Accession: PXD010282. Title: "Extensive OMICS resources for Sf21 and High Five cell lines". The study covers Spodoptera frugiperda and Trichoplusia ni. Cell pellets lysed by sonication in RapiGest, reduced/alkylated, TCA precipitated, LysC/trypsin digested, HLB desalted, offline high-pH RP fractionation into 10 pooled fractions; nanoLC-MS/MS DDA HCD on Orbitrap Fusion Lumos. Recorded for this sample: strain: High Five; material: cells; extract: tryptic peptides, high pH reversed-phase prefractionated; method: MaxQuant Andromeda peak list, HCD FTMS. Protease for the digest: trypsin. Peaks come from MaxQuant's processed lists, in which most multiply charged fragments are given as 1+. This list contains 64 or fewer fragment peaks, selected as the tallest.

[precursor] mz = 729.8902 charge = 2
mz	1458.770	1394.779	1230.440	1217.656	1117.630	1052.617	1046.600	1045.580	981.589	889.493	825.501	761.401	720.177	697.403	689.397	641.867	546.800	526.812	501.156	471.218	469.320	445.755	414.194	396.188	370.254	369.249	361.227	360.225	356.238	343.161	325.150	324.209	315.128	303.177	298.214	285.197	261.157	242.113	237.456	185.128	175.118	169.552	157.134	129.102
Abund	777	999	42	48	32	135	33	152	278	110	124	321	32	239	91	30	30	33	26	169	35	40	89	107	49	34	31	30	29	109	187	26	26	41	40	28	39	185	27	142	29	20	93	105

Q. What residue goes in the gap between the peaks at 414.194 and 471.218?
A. Gap: 57.024 | Match: glycine (G) | Residue mass: 57.021

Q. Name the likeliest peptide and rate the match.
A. [+42.0106]-AQTAGVKPM[+15.9949]TIAGR (prob. 0.99)

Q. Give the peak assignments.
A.
mz,ion
175.12,y1+
242.11,b2+
303.18,y3+
325.15,b3-H2O+
343.16,b3+
396.19,b4-H2O+
414.19,b4+
471.22,b5+
697.40,y7-CH4SO+
761.40,y7+
889.49,y8+
981.59,y10-CH4SO+
1045.58,y10+
1052.62,y11-CH4SO+
1217.66,y12+
1458.77,parent+